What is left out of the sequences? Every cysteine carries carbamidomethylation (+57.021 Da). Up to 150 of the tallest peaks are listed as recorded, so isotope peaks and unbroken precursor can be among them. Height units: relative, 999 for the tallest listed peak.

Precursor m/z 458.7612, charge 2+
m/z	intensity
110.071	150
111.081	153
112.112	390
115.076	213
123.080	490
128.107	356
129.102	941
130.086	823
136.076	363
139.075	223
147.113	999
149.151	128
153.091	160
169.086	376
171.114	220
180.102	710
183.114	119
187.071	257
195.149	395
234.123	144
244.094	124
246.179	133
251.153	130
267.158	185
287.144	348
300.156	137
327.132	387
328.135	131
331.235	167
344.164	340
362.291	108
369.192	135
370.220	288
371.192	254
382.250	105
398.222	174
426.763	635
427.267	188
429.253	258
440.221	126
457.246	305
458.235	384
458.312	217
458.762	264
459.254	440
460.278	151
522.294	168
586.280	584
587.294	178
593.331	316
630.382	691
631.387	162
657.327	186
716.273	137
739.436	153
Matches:
- [Delta:H(2)C(2)]-LM[Oxidation]GLEALK [very likely, 90%]
Calculated monoisotopic mass: 915.5099 Da
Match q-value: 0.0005
From protein: T-complex protein 1 subunit epsilon (Cct5, P80316)
Fragment assignments: a1 = 112.112 | y1-18 = 129.102 | y1-17 = 130.086 | y1 = 147.113 | b2 = 287.144 | GLE internal = 300.156 | y3 = 331.235 | b3 = 344.164 | GLEA internal = 371.192 | precursor-64^2+ = 426.763 | precursor-64^2+ isotope = 427.267 | precursor^2+ = 458.762 | b5-64 = 522.294 | b6-64 = 593.331 | y6 = 630.382 | y6 isotope = 631.387 | b6 = 657.327

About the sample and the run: This sample is of Mus musculus origin. The digesting enzyme was trypsin. Ion dissociation was performed by HCD.